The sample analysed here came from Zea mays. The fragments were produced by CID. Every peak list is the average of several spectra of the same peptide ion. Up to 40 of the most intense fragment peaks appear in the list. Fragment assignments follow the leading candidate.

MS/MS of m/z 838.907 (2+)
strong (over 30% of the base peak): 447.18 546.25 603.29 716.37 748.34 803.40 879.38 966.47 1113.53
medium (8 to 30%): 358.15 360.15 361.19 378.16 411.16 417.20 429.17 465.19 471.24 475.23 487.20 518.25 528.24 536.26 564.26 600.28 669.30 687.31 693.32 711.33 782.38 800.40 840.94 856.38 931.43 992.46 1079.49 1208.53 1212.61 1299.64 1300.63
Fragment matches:
360.15 → b3-H2O+
361.19 → y2+
378.16 → b3+
447.18 → b4-H2O+
465.19 → b4+
475.23 → y3+
536.26 → a5+
546.25 → b5-H2O+
564.26 → b5+
603.29 → y4+
693.32 → b6-H2O+
711.33 → b6+
716.37 → y5+
803.40 → y6+
856.38 → b7-H2O+
966.47 → y7+
1113.53 → y8+
1212.61 → y9+
1299.64 → y10+
1300.63 → y10+ isotope
Possible sequences: {"EFTSVFYSLQNWR": "high, 99%"}
Intensity explained: 60%